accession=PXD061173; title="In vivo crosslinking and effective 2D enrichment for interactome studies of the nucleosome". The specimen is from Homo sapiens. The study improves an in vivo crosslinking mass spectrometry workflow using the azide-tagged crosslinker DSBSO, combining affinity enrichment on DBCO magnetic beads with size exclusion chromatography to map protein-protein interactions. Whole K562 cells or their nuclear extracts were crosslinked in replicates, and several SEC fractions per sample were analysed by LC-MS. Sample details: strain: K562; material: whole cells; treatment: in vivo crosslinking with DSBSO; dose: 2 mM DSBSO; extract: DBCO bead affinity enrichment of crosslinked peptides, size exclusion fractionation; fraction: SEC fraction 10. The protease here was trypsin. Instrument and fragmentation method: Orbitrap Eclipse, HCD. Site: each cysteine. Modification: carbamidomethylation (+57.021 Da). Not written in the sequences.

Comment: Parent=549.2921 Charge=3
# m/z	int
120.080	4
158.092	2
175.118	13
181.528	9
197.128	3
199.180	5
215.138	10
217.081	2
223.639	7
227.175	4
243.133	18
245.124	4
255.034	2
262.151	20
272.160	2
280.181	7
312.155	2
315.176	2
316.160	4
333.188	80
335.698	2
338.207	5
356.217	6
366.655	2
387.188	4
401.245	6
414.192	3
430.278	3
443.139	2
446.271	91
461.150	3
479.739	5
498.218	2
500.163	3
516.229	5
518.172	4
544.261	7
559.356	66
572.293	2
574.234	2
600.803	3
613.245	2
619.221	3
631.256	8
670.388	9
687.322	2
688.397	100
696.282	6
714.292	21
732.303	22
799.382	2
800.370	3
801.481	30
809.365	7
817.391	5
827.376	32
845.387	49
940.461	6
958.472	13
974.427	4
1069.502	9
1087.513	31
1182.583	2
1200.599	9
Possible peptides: {"LGTDEDTLIEILASR": "fairly high"}
Modifications: none
Calculated monoisotopic mass: 1644.8570 Da
Precursor mass error: -1.6 ppm
Share of listed intensity explained: 90%
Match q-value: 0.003
Species: Homo sapiens
Neutral mass: 1644.854 Da
Order not shown by the fragments: L1-T3
Peak assignments:
m/z 688.40: y6
m/z 446.27: y4
m/z 333.19: y3
m/z 559.36: y5
m/z 845.39: b8
m/z 827.38: b8-H2O
m/z 1087.51: b10
m/z 801.48: y7
m/z 732.30: b7
m/z 714.29: b7-H2O
m/z 262.15: y2
m/z 243.13: internal IE
m/z 175.12: y1
m/z 958.47: b9
m/z 215.14: internal TL
m/z 670.39: y6-H2O
m/z 1069.50: b10-H2O
m/z 1200.60: b11
m/z 631.26: b6
m/z 280.18: y5²⁺
m/z 223.64: y4²⁺
m/z 401.25: y7²⁺
m/z 940.46: b9-H2O
m/z 356.22: internal LIE
m/z 817.39: a8
m/z 199.18: internal LI-CO
m/z 516.23: b5
m/z 338.21: internal LIE-H2O
m/z 245.12: y2-NH3
m/z 227.18: internal LI
m/z 387.19: b4
m/z 316.16: y3-NH3
m/z 197.13: internal TL-H2O
m/z 461.15: internal TDED
m/z 613.25: b6-H2O
m/z 217.08: internal TD
m/z 498.22: b5-H2O
m/z 315.18: y3-H2O
m/z 335.70: y6-H2O²⁺
m/z 1182.58: b11-H2O
m/z 272.16: b3
m/z 158.09: y1-NH3